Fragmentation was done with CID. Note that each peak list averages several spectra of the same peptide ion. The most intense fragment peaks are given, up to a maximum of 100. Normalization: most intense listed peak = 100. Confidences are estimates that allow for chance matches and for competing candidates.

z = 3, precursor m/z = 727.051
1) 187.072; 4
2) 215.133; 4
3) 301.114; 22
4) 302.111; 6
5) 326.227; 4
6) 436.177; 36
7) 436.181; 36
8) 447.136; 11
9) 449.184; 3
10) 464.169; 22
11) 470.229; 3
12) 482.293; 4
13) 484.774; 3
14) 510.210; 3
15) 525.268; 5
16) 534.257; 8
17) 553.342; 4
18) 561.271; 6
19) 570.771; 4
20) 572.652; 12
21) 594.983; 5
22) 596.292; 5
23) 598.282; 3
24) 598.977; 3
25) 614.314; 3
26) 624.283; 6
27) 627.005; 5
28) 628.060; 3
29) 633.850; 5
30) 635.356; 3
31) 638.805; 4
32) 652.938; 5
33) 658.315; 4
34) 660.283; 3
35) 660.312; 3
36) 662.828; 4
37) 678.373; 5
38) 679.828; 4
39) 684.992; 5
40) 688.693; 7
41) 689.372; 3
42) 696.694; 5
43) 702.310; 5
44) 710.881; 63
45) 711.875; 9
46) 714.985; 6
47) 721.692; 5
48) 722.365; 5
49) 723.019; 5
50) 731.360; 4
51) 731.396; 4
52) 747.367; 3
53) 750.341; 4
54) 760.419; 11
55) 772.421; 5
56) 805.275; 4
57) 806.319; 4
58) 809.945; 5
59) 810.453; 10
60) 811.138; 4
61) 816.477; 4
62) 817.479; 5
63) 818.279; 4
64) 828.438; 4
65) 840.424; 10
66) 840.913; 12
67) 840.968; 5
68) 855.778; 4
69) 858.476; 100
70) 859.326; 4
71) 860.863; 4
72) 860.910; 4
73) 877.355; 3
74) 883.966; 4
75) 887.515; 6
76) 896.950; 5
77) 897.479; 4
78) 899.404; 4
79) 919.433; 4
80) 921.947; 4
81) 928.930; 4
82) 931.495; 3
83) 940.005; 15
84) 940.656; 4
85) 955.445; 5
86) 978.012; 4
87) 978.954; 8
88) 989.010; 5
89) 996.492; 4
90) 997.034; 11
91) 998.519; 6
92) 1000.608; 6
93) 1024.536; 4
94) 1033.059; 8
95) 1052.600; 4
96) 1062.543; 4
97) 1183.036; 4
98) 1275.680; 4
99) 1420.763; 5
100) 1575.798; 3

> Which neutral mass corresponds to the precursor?
Multiplying (m/z − 1.00728) by 3 gives a neutral mass of 2178.131 Da.

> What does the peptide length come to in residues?
21 amino acid residues.

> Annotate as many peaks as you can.
y8 = 816.48; y9 = 887.52; y10 = 1000.61; y12^2+ = 633.85; y14 = 1420.76; y14^2+ = 710.88; y15^2+ = 760.42; y16^2+ = 809.95; y17^2+ = 858.48; y18^2+ = 940.01; y18^3+ = 627.01; y19^2+ = 997.03; y20^3+ = 688.69; b2 = 187.07; b3 = 301.11; b4 = 464.17; b6 = 660.31; y18-NH3^2+ = 931.50; b4-NH3 = 447.14; b14-NH3^2+ = 702.31; a4 = 436.18; internal PGHEI = 534.26; y16^2+ isotope = 810.45

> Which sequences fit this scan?
N(deam)ANYPVVPGHEIAGLITEVGK [strong]